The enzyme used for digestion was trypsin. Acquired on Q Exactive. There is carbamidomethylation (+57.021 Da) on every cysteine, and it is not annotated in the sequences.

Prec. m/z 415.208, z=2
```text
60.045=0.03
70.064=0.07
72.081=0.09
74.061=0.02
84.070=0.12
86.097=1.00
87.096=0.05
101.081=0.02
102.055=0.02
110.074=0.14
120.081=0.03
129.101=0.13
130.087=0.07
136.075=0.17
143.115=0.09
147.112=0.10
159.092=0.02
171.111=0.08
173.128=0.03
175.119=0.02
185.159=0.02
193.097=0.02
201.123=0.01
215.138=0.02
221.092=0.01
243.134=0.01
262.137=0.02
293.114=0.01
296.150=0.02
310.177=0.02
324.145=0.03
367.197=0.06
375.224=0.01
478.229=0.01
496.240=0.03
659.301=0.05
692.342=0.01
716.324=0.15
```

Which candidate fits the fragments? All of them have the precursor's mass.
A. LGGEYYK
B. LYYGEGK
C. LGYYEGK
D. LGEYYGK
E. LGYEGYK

Answer: E

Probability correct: 0.99
What each peak is:
m/z 86.097: L/I immonium
m/z 102.055: E immonium
m/z 129.101: y_1-H2O
m/z 130.087: y_1-NH3
m/z 136.075: Y immonium
m/z 143.115: a_2
m/z 147.112: y_1
m/z 171.111: b_2
m/z 193.097: int(GY-CO)
m/z 221.092: int(GY)
m/z 293.114: int(YE)
m/z 310.177: y_2
m/z 367.197: y_3
m/z 478.229: y_4-H2O
m/z 496.240: y_4
m/z 659.301: y_5
m/z 716.324: y_6